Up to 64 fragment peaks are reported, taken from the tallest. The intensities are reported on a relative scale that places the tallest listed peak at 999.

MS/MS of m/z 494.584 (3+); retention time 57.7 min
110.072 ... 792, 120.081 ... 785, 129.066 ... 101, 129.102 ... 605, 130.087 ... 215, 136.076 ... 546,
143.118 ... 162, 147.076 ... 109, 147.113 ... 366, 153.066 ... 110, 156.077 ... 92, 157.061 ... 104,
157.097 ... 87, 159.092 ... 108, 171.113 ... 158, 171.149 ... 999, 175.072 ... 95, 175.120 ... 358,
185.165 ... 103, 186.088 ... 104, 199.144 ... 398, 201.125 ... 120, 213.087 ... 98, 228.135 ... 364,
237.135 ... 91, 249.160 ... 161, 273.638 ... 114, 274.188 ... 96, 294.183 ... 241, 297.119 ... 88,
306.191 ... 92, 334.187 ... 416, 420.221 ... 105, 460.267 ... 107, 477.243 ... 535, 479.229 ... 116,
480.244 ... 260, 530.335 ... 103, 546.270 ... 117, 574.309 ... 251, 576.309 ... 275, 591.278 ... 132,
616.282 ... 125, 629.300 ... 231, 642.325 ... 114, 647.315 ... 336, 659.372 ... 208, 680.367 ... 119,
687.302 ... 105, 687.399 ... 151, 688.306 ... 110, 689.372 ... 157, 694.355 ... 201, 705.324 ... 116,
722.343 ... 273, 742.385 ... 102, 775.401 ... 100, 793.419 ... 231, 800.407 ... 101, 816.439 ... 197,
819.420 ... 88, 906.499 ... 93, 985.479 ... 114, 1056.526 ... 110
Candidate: [Delta:H(2)C(2)]-LGHPDTLNQGEFK
P(correct): 0.75
Observed mass: 1480.730 Da
Peak identities:
ion	m/z
y(1)	147.113
y(2)	294.183
y(4)	480.244
y(6)	722.343
b(3)	334.187
b(5)	546.270
b(5)++	273.638
b(6)	647.315
y(1)-H2O	129.102
y(1)-NH3	130.087
y(5)-NH3	591.278
y(6)-NH3	705.324
b(6)-H2O	629.300
b(7)-H2O	742.385
b(9)-NH3	985.479
a(3)	306.191
imm H	110.072
imm F	120.081

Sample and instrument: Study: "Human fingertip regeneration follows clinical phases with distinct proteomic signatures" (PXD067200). Species of origin: Homo sapiens. Protease for the digest: trypsin. Instrument for these spectra: Q Exactive HF.